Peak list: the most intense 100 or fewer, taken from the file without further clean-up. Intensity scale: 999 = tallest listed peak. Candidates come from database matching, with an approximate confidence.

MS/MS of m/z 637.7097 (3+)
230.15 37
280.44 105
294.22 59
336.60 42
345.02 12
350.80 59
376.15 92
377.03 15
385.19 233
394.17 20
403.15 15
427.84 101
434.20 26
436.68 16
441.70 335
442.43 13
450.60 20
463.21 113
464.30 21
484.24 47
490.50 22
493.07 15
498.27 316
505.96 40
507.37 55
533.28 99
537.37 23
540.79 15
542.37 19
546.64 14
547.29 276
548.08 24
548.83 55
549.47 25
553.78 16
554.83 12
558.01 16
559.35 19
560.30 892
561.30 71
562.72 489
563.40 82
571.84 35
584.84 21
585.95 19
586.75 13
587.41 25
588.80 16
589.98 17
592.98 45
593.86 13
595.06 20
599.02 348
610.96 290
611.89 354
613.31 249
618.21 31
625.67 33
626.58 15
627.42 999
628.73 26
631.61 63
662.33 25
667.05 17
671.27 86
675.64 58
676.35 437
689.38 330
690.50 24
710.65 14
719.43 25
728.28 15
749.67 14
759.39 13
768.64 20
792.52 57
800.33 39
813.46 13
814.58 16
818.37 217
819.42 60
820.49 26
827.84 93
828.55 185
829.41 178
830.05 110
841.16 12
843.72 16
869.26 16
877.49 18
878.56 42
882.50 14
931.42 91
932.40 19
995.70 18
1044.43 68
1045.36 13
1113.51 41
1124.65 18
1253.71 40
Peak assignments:
| m/z | ion |
|---|---|
| 376.15 | y1 +K[+229.1629] |
| 463.21 | y2 +S |
| 560.30 | y3 +P |
| 689.38 | y4 +E |
| 818.37 | y5 +E |
| 931.42 | y6 +L |
| 1044.43 | y7 +I |
| 587.41 | b1 +[+229.1629]-K[+229.1629] |
| 294.22 | b1^2 |
| 350.80 | b2^2 +I |
| 434.20 | b3^2 +S[+79.9663] |
| 547.29 | b5^2 +IL |
| 611.89 | b6^2 +E |
| 676.35 | b7^2 +E |
| 671.27 | y4-H2O |
| 800.33 | y5-H2O |
| 1113.51 | y8-H3PO4 |
| 385.19 | b3-H3PO4^2 |
| 441.70 | b4-H3PO4^2 |
| 498.27 | b5-H3PO4^2 |
| 1124.65 | b6-H3PO4 |
| 562.72 | b6-H3PO4^2 |
| 1253.71 | b7-H3PO4 |
| 627.42 | b7-H3PO4^2 |
| 719.43 | b9-H3PO4^2 |
| 377.03 | y1 13C |
| 464.30 | y2 13C |
| 561.30 | y3 13C |
| 690.50 | y4 13C |
| 819.42 | y5 13C |
| 932.40 | y6 13C |
| 1045.36 | y7 13C |
Proposed peptide: [+229.1629]-K[+229.1629]IS[+79.9663]ILEEPSK[+229.1629] (confidence 99%)
Modifications: a TMT 6/10/11-plex tag on the N-terminus, a TMT 6/10/11-plex tag on K1, phosphorylation on S3 and a TMT 6/10/11-plex tag on K10
Molecular formula: C75[13C]12H151N15[15N]3O26P
Matched intensity: 65%
From protein: SPATS2-like protein (SPATS2L, Q9NUQ6)
Protein positions: 133-142
Residues whose order the peaks leave open: none

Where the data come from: Sample from Homo sapiens. Conditions of this sample: material: liver biopsy; clinical group: chronic hepatitis C virus infection; treatment: before and after direct-acting antiviral therapy mixed in TMT plex. Measurements were performed with Orbitrap Fusion as the instrument. MS2 resolution: low (0.5 m/z tolerance).